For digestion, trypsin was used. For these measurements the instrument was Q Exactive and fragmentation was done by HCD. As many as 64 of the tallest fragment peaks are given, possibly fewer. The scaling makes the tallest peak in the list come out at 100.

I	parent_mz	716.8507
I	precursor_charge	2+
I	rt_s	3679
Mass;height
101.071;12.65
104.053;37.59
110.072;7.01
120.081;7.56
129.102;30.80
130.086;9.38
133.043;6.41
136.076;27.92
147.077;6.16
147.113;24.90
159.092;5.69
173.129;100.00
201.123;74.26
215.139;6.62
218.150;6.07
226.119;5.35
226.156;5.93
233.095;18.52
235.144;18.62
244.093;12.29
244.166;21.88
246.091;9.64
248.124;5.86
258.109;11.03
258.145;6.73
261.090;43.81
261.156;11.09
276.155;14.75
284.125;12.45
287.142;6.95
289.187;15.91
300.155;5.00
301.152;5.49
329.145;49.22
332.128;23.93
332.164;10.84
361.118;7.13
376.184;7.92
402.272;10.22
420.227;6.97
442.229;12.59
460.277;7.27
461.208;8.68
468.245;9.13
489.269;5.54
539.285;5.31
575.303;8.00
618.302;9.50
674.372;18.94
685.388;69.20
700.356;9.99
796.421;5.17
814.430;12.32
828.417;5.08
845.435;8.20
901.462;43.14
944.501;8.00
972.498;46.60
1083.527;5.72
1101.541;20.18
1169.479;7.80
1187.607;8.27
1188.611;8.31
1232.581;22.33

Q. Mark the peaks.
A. Imm-M (104.053), y1-H2O (129.102), y1-NH3 (130.086), y1 (147.113), a2 (173.129), b2 (201.123), y2 (218.150), int ME-CO (233.095), int ME (261.090), int PAD (284.125), y3 (289.187), int ADI (300.155), int MEA (332.128), b3 (332.164), y4 (402.272), y9-H2O++ (442.229), b4 (461.208), int PADIA (468.245), int PADIAA (539.285), y7 (685.388), y8-H2O (796.421), y8 (814.430), y9 (901.462), y10 (972.498), y11-H2O (1083.527), y11 (1101.541), y12 (1232.581)

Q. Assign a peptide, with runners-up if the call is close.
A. TVMEASEPADIAAK - 0.99

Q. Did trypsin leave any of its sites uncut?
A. Count: 0.